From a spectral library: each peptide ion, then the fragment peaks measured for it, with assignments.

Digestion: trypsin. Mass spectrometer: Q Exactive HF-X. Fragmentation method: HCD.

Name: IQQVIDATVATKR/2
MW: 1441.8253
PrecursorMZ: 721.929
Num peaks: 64
101.073 138 imm Q
129.104 150
131.120 195
147.115 93
158.095 72 y1-NH3
159.093 183
175.121 468 y1
178.055 130
200.142 97 int(QV-CO)
210.028 999
225.126 183 b2-NH3
228.137 135 int(QV)
234.148 135
242.153 725 b2
251.153 118
257.127 90 int(QQ)
284.164 127
290.116 83
300.936 102
301.086 74
302.176 94
318.113 118
334.145 110
361.203 263
370.213 600 b3
414.732 86
420.230 238
436.236 179
441.286 68 a4
469.283 287 b4
475.304 118 y4
478.144 71
488.252 91
533.313 76
539.315 119
563.780 118
575.288 82
592.353 135 y11-H2O^2
592.847 215 y11-NH3^2
601.357 256 y11^2
656.386 127 y12-H2O^2
656.878 194 y12-NH3^2
665.394 87
675.426 115 y6
677.354 74
691.331 67
695.404 206
703.361 282
704.206 186
704.349 576
705.342 176
746.461 225 y7
824.448 148
861.490 561 y8
870.480 147
871.474 172
895.483 208
966.522 148
974.574 772 y9
1073.646 427 y10
1126.554 179
1184.679 91 y11-NH3
1191.609 85
1201.704 530 y11
Assignment confidence: 99%

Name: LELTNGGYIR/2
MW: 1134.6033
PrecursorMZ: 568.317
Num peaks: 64
102.057 131 imm E
110.073 310
120.083 269
129.104 490
130.088 194
131.083 171
136.077 254 imm Y
145.063 91
147.115 360
157.099 105
157.135 89
158.095 112 y1-NH3
169.136 199
173.095 144
173.131 740
175.121 185 y1
187.146 360
197.131 162
201.090 138
201.126 333
202.121 409
203.120 373
215.142 999 a2
230.116 478
240.137 160
243.137 922 b2
251.125 328
258.146 84
259.096 91
275.211 161
331.160 412
333.181 87
338.185 129
372.182 103
380.204 88
405.190 102
429.223 561
494.742 89
524.247 165
545.780 120
565.315 211 y5
595.315 134
649.365 245
659.837 101
661.313 311
662.329 153 y6-NH3
677.316 140
679.361 344 y6
715.351 147
724.360 270
747.404 87
759.398 437
760.391 165
780.410 472 y7
780.897 98
790.401 100
857.437 581
891.495 102
892.499 210
893.496 574 y8
906.468 303
935.495 282
1021.542 182
1090.541 85
Assignment confidence: 99%